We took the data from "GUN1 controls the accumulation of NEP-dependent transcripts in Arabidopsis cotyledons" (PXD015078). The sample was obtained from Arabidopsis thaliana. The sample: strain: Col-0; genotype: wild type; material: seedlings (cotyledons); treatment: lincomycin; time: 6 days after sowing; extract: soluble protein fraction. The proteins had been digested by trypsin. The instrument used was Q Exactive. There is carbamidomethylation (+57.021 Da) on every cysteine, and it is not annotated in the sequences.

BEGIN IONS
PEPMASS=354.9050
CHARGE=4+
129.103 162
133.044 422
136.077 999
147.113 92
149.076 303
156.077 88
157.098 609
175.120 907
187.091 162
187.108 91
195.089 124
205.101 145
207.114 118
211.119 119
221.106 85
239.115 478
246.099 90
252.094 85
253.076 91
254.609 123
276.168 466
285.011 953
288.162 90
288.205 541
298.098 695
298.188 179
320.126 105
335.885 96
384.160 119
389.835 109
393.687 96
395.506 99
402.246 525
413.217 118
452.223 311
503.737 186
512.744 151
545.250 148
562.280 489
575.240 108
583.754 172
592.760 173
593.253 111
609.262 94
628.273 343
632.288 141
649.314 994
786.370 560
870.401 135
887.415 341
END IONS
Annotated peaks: y1 +R (175.120); y2 +L (288.205); y3 +N (402.246); y4 +C (562.280); y5 +S (649.314); y6 +H (786.370); y6++ (393.687); y7 +T (887.415); y8++ +H (512.744); y9++ +C (592.760); y9+++ (395.506); y4-NH3 (545.250); y5-NH3 (632.288); y7-NH3 (870.401); y8-H2O++ (503.737); y9-H2O++ (583.754); a2 (205.101); internal HT-CO (211.119); internal HT-H2O (221.106); internal HT (239.115); internal CH (298.098); immonium C(cam) (133.044)
Ranked matches:
* TMCHTHSCNLR (99%)
Modified residues: only the fixed ones; Formula: C54H89N21O18S3; Monoisotopic mass: 1415.5857 Da; Matched intensity: 55%; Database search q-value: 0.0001; Measured neutral mass: 1415.591 Da; Order not shown by the fragments: T1-M2